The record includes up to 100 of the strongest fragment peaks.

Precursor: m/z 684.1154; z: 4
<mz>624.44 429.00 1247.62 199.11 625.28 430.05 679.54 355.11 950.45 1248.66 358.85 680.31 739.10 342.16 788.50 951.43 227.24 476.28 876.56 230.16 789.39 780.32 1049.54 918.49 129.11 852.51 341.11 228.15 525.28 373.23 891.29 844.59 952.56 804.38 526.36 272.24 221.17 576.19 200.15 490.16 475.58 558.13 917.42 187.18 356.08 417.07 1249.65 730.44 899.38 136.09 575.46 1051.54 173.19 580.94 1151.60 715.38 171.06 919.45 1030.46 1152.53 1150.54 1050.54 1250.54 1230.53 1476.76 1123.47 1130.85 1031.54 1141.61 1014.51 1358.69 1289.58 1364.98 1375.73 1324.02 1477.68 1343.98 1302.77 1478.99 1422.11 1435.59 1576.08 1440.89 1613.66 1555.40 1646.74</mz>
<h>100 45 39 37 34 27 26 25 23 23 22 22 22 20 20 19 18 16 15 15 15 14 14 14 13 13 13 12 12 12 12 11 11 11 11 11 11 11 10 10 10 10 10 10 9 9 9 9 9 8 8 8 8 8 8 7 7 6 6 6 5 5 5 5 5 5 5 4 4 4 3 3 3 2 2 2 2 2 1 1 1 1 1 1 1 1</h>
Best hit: LLDFGGLSNLQVTQPTVGMNFKTPR (confidence 0.99)
Mods: none | Share of listed intensity explained: 45% | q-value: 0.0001 | Neutral mass: 2732.432 Da | Order not fixed by the main ion series: F4-L7, S8-N9, G18-K22, P24-R25
Ions assigned: 187.18: y3^2+ | 199.11: a2 | 227.24: b2 | 272.24: y2 | 342.16: b3 | 355.11: y3-18 | 358.85: b7^2+ | 373.23: y3 | 525.28: y9^2+ | 624.44: y11^2+ | 739.10: y13^2+ | 788.50: y14^2+ | 852.51: y15^2+ | 899.38: b9-18 | 917.42: b9 | 950.45: y8 | 1030.46: b10 | 1049.54: y9 | 1050.54: y9 isotope | 1141.61: b11-17 | 1150.54: y10 | 1230.53: y11-17 | 1247.62: y11 | 1248.66: y11 isotope | 1358.69: b13 | 1375.73: y12 | 1476.76: y13 | 1477.68: y13 isotope

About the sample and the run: The sample was obtained from Xenopus laevis. Protease for the digest: trypsin. How were the spectra acquired? On Orbitrap Fusion, using HCD. The fragment scans are low resolution (about ±0.5 m/z).